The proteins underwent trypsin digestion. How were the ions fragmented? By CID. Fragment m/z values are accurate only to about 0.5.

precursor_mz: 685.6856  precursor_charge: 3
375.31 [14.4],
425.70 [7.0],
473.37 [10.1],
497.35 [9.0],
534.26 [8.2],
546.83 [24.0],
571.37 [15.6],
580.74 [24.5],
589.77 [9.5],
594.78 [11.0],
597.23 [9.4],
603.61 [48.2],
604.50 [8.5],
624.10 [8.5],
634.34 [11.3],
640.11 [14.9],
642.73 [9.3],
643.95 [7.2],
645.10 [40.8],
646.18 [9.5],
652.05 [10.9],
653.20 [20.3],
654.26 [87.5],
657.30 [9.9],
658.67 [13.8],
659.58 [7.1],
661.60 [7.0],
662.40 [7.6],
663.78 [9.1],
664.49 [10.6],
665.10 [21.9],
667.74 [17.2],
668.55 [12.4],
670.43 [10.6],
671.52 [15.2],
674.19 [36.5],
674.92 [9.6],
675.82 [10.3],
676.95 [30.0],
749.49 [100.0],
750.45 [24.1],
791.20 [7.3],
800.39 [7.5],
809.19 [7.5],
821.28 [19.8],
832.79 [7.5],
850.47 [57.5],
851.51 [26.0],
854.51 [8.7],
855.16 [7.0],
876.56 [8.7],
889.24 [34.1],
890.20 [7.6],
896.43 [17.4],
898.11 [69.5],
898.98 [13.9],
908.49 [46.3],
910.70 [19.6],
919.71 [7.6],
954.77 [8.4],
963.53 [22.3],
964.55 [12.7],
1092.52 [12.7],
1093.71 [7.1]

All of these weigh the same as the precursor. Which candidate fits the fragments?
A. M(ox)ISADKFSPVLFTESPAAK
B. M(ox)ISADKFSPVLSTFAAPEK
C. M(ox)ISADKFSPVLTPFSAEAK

C

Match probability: 99%
Assigned peaks: 749.49 (y(7)); 375.31 (y(7)²⁺); 850.47 (y(8)); 425.70 (y(8)²⁺); 963.53 (y(9)); 580.74 (y(11)²⁺); 624.10 (y(12)²⁺); 854.51 (y(16)²⁺); 898.11 (y(17)²⁺); 954.77 (y(18)²⁺); 534.26 (b(5)); 662.40 (b(6)); 896.43 (b(8)); 497.35 (b(9)²⁺); 1092.52 (b(10)); 546.83 (b(10)²⁺); 603.61 (b(11)²⁺); 654.26 (b(12)²⁺); 919.71 (b(17)²⁺); 645.10 (b(12)-H2O²⁺); 910.70 (b(17)-H2O²⁺); 634.34 (y(6)-H2O or a(6)); 750.45 (y(7) iso1); 851.51 (y(8) iso1); 964.55 (y(9) iso1); 1093.71 (b(10) iso1)